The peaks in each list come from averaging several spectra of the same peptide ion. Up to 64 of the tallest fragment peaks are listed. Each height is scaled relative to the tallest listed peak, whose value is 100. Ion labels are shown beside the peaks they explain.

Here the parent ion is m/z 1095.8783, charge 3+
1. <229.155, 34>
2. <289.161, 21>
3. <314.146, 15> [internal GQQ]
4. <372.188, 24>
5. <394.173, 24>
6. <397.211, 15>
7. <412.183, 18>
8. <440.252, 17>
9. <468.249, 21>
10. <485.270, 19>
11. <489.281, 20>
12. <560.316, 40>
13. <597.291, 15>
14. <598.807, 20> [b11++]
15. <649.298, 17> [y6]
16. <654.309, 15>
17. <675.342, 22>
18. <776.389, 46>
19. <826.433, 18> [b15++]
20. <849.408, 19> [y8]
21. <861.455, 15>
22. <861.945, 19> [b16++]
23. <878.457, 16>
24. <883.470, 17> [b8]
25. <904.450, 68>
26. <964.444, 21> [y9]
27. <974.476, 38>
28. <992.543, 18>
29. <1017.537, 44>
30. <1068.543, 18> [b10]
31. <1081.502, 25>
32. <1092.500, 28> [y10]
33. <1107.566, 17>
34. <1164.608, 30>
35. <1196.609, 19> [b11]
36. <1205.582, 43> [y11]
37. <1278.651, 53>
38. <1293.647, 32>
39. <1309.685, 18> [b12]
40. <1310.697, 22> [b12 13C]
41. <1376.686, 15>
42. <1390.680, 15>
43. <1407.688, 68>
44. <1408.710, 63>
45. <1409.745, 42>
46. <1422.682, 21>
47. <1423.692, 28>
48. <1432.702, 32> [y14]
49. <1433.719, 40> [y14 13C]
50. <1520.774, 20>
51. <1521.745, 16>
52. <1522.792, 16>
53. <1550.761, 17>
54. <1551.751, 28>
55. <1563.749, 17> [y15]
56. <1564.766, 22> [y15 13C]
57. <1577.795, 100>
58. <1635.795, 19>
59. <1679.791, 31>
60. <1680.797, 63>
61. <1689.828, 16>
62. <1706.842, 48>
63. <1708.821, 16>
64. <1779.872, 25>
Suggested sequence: AIDQVRAEGQQLVN[+0.9840]QAMGGILQDSINEMGAK
Match confidence: 0.90
Also possible: none in contention
Formula: C136H229N41O49S2 | Intensity explained: 23% | Protein match: Uncharacterized protein YggN (yggN, P0ADS9) | Organism: Escherichia coli

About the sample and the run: The biological material was derived from Escherichia coli. The experiment used HCD for fragmentation.